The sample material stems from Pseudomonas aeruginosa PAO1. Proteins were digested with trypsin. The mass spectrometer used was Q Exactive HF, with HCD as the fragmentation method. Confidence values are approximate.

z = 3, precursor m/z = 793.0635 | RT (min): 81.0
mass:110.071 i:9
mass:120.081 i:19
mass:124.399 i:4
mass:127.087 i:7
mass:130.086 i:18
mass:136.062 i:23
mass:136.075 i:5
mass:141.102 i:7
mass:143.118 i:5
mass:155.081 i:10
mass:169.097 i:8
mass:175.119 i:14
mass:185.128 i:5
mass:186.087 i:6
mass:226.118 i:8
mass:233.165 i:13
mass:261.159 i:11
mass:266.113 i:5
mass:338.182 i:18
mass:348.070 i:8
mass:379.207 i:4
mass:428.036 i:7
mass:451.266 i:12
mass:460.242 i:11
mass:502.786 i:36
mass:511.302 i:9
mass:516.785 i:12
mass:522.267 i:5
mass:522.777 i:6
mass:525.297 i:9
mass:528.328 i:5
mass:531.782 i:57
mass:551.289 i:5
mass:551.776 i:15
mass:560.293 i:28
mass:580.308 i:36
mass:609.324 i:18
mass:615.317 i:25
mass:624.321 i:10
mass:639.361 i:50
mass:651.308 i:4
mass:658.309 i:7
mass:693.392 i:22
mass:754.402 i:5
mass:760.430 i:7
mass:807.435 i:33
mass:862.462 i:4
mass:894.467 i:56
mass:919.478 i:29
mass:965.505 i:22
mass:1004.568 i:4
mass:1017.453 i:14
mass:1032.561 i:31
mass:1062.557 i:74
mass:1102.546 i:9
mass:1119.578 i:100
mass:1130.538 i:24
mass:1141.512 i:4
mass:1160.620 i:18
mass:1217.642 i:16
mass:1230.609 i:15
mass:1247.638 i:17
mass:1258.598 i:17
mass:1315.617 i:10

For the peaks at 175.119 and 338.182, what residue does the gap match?
Observed difference: 163.063. Matching residue: tyrosine (Y). Residue mass: 163.063.

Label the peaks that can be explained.
110.071,H immonium
120.081,F immonium
127.087,internal GP-CO
136.075,Y immonium
141.102,internal PA-CO
155.081,internal GP
169.097,internal PA
175.119,y1
186.087,internal QG
226.118,internal QP
233.165,a2
261.159,b2
338.182,y2
379.207,internal LHQ
451.266,y3
460.242,b9-H3PO4^2+
511.302,b4
516.785,b10-H3PO4^2+
522.777,y9-H2O^2+
531.782,y9^2+
551.289,y10-H2O^2+
551.776,y10-NH3^2+
560.293,y10^2+
580.308,y4
609.324,b12-H3PO4^2+
615.317,y11-H2O^2+
624.321,y11^2+
639.361,b5
658.309,b12^2+
693.392,y5
807.435,y6
862.462,b8-H3PO4
894.467,y7
919.478,b9-H3PO4
965.505,y8
1017.453,b9
1032.561,b10-H3PO4
1062.557,y9
1102.546,y10-NH3
1119.578,y10
1130.538,b10
1160.620,b11-H3PO4
1217.642,b12-H3PO4
1230.609,y11-NH3
1247.638,y11
1258.598,b11
1315.617,b12

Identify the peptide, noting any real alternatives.
FLLHQPS(ph)GGIQGPASNIEIYR [99%]

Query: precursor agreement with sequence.
From the calculated m/z, 793.0615, an error of +2.5 ppm follows.

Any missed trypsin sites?
Count: 0.

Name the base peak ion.
m/z 1119.578, ion y10, the last 10 residues (GPASNIEIYR), charge 1+.

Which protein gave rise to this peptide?
ATP-dependent Clp protease proteolytic subunit 2 (clpP2, Q9HYR9), residues 120 to 140.